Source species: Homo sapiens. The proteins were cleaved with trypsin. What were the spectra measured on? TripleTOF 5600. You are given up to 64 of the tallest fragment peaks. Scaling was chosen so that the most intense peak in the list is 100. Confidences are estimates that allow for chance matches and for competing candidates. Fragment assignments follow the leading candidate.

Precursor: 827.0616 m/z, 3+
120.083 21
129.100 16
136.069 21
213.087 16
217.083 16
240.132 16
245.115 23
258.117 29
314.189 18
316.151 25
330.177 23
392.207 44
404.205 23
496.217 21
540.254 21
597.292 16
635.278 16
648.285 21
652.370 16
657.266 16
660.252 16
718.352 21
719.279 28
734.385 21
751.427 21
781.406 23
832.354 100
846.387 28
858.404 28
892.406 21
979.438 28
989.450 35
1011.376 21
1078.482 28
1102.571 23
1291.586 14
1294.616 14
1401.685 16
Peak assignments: 392.207: y4; 652.370: y6; 781.406: y7; 1401.685: y12; 719.279: b6; 832.354: b7; 979.438: b8; 1078.482: b9; 129.100: y1-H2O; 316.151: VSE internal; 120.083: F immonium
Proposed sequence: SREDC(+57.02)ALFVSELYQELFSASK
Assignment confidence: 90%
Molecular formula: C109H167N27O37S
Share of listed intensity explained: 38%
Backbone bonds with an ion: 7 of 20
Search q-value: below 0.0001
Protein: Isoform 2 of Protein wntless homolog (WLS, Q5T9L3-2)
Protein's organism: Homo sapiens
Precursor neutral mass: 2478.163 Da
Order not fixed by the main ion series: S1-A6, S10-Q14, L16-F17, S18-K21